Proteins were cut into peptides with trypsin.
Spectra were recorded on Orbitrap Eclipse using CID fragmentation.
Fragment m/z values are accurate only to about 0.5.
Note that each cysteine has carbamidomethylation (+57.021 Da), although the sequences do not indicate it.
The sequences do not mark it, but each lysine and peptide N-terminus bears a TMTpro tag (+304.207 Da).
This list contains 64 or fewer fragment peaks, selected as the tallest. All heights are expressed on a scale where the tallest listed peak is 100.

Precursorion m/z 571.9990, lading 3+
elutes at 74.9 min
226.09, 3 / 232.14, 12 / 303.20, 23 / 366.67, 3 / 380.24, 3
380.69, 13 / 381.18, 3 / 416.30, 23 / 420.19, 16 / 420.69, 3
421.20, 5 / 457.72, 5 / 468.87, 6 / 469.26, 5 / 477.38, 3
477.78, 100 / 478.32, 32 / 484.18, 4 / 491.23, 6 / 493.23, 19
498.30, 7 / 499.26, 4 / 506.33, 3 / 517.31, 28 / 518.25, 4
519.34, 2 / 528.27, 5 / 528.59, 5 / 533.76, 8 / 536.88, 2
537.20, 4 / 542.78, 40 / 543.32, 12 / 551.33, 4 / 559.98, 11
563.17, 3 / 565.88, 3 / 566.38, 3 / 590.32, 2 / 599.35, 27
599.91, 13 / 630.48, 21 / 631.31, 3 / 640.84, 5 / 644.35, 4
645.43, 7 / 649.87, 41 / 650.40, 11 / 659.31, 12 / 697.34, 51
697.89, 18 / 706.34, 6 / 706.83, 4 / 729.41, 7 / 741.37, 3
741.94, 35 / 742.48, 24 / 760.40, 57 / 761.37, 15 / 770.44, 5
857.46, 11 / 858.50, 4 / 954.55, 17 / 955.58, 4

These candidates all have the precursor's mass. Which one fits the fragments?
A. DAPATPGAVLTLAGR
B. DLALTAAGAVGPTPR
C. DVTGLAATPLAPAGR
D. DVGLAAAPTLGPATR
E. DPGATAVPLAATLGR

Select A (DAPATPGAVLTLAGR).

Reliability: 99%
Fragment assignments: 232.14 -> y2; 303.20 -> y3; 380.69 -> b5++; 416.30 -> y4; 420.19 -> b1; 457.72 -> b7++; 477.78 -> y10++; 491.23 -> b2; 493.23 -> b8++; 517.31 -> y5; 518.25 -> y5 isotope; 528.27 -> y11++; 542.78 -> b9++; 599.35 -> b10++; 630.48 -> y6; 631.31 -> y6 isotope; 649.87 -> b11++; 659.31 -> b4; 697.34 -> b12-H2O++; 729.41 -> y7; 741.94 -> b13++; 760.40 -> b5; 761.37 -> b5 isotope; 770.44 -> b14++; 857.46 -> b6 or y9; 954.55 -> y10; 955.58 -> y10 isotope